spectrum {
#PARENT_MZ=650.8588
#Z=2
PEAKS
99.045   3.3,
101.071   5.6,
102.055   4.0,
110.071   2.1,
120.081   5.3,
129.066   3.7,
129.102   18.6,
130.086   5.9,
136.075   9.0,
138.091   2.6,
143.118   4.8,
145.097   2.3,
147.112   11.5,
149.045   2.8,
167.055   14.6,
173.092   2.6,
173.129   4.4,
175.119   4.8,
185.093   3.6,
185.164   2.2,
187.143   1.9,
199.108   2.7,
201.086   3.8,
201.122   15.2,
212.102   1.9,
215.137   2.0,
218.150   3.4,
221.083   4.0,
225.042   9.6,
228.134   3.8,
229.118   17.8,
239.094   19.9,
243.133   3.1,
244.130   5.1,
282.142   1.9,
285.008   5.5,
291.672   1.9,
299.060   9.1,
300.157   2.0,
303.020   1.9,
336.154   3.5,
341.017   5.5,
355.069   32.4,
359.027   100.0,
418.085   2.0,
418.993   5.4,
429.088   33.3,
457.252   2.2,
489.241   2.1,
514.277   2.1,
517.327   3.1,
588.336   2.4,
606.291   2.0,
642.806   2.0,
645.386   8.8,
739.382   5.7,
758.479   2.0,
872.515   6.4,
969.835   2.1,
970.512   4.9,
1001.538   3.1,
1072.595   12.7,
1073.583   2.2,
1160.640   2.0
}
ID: VEAENIQTGVIK
How sure: very high
PTMs: none | Chemical formula: C56H97N15O20 | Theoretical neutral mass: 1299.7034 Da | Bonds covered: 7 of 11 | Precursor neutral mass: 1299.703 Da
Fragment matches:
129.10: y1-H2O
229.12: b2
201.12: a2
1072.60: y10
147.11: y1
645.39: y6
872.52: y8
130.09: y1-NH3
101.07: Imm-Q
102.06: Imm-E
517.33: y5
758.48: y7
300.16: b3
282.14: b3-H2O

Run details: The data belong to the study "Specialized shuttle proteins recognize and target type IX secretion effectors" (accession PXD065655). This sample is of Flavobacterium johnsoniae origin. The study asks which PorP/SprF-like shuttle proteins recognize Type B C-terminal domains (CTDs) of type IX secretion substrates in Flavobacterium johnsoniae. Strains producing sfGFP fused to various CTDs, or periplasmic sfGFP as a control, were cross-linked and anti-GFP pull-downs were analysed by label-free quantitative proteomics, with three biological replicates each injected three times. Cells cross-linked with DSSO, lysed in DDM, anti-GFP agarose pull-down, short SDS-PAGE stacking, in-gel trypsin digest; nanoLC C18 50 cm, Q Exactive Plus, data-dependent top-10 HCD, label-free quantification. Experimental condition: strain: CJ1827 (streptomycin-resistant derivative of ATCC 17061); material: cell lysate; medium: Casitone Yeast Extract (CYE); extract: anti-GFP co-immunoprecipitation after DSSO cross-linking. Enzyme: trypsin. Measured on Q Exactive Plus. Processing: isotope clusters collapsed and converted to charge 1; other peaks left as measured.